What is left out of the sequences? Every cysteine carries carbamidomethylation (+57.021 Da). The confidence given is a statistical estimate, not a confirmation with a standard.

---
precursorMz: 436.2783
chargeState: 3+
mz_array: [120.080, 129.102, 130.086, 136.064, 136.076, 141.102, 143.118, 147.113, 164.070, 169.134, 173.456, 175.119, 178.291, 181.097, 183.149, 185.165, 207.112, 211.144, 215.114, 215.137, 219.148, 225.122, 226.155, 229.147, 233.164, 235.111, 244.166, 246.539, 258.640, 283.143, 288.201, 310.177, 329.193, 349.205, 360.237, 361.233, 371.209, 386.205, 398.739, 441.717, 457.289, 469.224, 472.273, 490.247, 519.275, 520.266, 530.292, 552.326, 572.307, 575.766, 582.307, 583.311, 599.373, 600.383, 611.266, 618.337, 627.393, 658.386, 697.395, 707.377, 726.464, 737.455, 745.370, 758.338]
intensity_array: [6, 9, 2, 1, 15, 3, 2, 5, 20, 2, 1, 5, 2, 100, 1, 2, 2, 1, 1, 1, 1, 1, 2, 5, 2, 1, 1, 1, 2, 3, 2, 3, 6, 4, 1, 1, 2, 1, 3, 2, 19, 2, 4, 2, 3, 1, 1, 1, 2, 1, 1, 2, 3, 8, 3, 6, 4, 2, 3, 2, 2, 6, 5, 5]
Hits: {"LEKPIVGIPGRK": "90%"}
Modified residues: none | Formula: C60H107N17O15 | Explained intensity: 18% | Cleavages seen: 6 of 11 | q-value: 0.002 | Neutral mass: 1305.813 Da | Order not fixed by the main ion series: L1-I5, G10-R11
Peak identities: y1-H2O = 129.102, y1-NH3 = 130.086, y1 = 147.113, a2 = 215.137, b2-H2O = 225.122, y4²⁺ = 229.147, y3 = 360.237, y4 = 457.289, y6 = 627.393, y7 = 726.464, b7 = 737.455

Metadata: The sample was sourced from Mus musculus. Conditions of this sample: strain: GC-1 spermatogonial cell line; material: cell lysate; extract: anti-Flag immunoprecipitation, in-gel digest. Cleaved with trypsin. Note that the instrument was Orbitrap Fusion Lumos. Where isotope peaks gave a fragment's charge, it was converted to its singly charged m/z.